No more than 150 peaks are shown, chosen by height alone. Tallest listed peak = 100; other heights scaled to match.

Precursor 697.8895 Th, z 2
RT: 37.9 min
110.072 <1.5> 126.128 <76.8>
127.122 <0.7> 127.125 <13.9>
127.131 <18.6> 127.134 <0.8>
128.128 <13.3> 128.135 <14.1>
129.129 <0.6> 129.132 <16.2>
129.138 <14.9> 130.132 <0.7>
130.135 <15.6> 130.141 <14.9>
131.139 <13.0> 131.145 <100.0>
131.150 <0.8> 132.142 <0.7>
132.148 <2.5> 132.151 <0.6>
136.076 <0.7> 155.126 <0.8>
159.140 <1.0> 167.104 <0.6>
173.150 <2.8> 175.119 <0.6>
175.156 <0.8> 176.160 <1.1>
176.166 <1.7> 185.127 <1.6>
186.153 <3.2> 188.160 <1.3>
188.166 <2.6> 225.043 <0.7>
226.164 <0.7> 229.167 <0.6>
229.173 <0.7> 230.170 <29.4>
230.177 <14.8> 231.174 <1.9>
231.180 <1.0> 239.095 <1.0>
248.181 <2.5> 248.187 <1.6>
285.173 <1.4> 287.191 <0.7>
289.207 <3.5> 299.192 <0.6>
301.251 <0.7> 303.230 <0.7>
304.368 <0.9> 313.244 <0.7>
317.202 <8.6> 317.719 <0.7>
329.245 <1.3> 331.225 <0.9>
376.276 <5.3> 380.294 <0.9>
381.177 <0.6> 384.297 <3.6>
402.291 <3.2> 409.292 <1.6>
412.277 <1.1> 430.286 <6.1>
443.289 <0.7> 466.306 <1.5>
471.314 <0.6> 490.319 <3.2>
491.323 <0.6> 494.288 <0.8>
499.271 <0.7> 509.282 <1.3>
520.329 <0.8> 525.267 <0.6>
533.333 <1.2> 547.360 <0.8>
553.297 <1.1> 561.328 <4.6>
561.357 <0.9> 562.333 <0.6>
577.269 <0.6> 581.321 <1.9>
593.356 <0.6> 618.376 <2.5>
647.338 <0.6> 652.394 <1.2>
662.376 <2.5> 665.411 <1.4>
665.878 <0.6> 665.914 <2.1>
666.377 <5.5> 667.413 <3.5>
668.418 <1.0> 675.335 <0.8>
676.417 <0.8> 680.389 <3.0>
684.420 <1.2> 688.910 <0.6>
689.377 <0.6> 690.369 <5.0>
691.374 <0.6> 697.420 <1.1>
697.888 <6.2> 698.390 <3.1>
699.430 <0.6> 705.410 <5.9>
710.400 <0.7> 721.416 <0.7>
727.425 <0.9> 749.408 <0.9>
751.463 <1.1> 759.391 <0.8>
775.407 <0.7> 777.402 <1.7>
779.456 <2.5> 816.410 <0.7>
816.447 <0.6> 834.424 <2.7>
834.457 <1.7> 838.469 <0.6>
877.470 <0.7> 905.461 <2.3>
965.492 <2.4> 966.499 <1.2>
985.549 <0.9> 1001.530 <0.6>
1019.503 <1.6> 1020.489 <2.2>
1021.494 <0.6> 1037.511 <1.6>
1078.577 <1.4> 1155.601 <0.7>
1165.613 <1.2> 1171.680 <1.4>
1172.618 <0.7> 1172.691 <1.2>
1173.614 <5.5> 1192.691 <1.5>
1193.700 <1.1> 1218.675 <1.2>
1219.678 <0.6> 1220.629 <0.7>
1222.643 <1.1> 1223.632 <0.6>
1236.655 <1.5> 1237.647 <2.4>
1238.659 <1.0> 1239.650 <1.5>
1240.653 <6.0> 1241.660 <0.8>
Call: (+229.16)-SLMESGANK(+229.16) (prob. 0.99)
Modifications: a TMT 6/10/11-plex tag on the N-terminus and a TMT 6/10/11-plex tag on K9 | Error: +0.3 ppm | Explained intensity: 76% | Organism: Homo sapiens
Peak labels: 376.276 (y1) | 490.319 (y2) | 561.357 (y3) | 618.376 (y4) | 705.410 (y5) | 834.457 (y6) | 965.492 (y7) | 1078.577 (y8) | 317.202 (b1) | 430.286 (b2) | 561.328 (b3) | 690.369 (b4) | 777.402 (b5) | 834.424 (b6) | 905.461 (b7) | 1019.503 (b8) | 816.447 (y6-H2O) | 412.277 (b2-H2O) | 759.391 (b5-H2O) | 816.410 (b6-H2O) | 289.207 (a1) | 402.291 (a2) | 533.333 (a3) | 662.376 (a4) | 749.408 (a5) | 877.470 (a7) | 689.377 (precursor-NH3²⁺) | 697.888 (precursor²⁺) | 230.170 (whole tag) | 126.128 (reporter ion) | 127.122 (reporter ion) | 127.125 (reporter ion) | 127.131 (reporter ion) | 127.134 (reporter ion) | 128.128 (reporter ion) | 128.135 (reporter ion) | 129.129 (reporter ion) | 129.132 (reporter ion) | 129.138 (reporter ion) | 130.132 (reporter ion) | 130.135 (reporter ion) | 130.141 (reporter ion) | 131.139 (reporter ion) | 131.145 (reporter ion) | 131.150 (reporter ion) | 132.142 (reporter ion isotope) | 132.148 (reporter ion isotope) | 231.174 (whole tag isotope) | 491.323 (y2 isotope) | 562.333 (b3 isotope) | 691.374 (b4 isotope) | 698.390 (precursor²⁺ isotope) | 966.499 (y7 isotope)

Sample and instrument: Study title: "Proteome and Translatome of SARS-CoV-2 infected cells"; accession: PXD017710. The sample was sourced from Homo sapiens. The sample: run type: fraction series; material: cells; fraction: 5. Proteins were cut into peptides with trypsin. Spectra were recorded on Q Exactive HF using HCD fragmentation.